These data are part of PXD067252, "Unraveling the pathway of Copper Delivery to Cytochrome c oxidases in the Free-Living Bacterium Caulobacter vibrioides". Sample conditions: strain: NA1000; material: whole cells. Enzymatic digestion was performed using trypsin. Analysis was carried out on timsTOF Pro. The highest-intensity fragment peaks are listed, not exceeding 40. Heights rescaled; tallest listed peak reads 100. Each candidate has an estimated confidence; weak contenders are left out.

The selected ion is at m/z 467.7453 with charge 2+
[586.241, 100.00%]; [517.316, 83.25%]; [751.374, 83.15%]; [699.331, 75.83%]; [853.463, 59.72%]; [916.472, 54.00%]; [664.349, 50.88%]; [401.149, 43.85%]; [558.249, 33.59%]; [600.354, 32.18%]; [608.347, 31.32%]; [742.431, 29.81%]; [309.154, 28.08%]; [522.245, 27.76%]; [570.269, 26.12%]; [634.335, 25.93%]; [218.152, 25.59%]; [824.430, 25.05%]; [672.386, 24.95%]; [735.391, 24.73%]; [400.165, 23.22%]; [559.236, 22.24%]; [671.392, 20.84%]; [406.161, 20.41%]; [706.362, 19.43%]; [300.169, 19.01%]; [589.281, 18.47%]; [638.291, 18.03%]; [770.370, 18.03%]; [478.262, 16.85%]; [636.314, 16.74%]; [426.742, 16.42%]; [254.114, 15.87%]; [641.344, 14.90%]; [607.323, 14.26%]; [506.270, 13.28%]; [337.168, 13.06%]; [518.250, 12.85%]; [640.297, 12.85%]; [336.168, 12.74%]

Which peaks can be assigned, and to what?
218.152 is y2+ +AK; 517.316 is y4+ +WL; 664.349 is y5+ +M[+15.9949]; 735.391 is y6+ +A; 600.354 is y5-CH4SO+; 671.392 is y6-CH4SO+; 254.114 is b3-NH3+; 400.165 is b4-H2O+; 401.149 is b4-NH3+; 586.241 is b5-H2O+; 699.331 is b6-H2O+; 770.370 is b7-H2O+

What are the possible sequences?
QAAM[+15.9949]WLAK
Conf.: near certain, 99%

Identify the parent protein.
Chromosomal replication initiator protein DnaA (dnaA, B8GWW5), residues 431 to 438.

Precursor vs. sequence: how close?
We calculate m/z 467.7444, so the error is +1.9 ppm.

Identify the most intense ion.
m/z: 586.241 | Ion: b5-H2O+ | Description: the first 5 residues (QAAMW), charge 1+ after loss of water

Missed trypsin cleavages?
Missed sites: 0.